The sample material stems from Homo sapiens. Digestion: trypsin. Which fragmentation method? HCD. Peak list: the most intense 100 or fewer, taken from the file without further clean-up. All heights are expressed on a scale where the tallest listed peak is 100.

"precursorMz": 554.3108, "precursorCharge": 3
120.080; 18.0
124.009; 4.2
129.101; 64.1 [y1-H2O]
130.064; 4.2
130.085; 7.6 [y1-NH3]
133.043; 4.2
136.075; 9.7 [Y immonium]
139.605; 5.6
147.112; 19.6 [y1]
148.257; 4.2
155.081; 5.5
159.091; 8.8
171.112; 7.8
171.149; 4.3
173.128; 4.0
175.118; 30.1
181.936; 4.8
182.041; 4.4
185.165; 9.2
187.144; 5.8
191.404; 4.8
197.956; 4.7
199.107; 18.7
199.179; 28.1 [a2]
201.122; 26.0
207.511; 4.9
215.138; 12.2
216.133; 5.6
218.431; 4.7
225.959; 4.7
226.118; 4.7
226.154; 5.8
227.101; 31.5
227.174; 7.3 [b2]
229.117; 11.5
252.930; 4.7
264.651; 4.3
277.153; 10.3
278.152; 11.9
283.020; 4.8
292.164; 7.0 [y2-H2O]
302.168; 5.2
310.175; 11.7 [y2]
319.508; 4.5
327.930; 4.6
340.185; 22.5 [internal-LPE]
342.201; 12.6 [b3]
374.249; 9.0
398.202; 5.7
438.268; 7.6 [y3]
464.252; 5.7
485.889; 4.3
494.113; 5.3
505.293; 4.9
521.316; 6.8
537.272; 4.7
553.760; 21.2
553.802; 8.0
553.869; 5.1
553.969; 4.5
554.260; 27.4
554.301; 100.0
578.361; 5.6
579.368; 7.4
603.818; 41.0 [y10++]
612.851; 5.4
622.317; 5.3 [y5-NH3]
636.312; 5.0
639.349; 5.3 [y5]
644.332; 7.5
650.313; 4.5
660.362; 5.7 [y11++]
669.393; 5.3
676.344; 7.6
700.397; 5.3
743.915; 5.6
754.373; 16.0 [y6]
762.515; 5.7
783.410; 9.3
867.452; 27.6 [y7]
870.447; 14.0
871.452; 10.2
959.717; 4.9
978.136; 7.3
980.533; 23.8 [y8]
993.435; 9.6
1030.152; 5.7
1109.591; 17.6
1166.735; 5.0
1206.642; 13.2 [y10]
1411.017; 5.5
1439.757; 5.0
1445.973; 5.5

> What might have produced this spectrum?
ILDLPELIDNSKYK (firm)

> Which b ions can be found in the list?
b2 and b3.

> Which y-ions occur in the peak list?
y1, y2, y3, y5, y6, y7, y8, y10 and y11.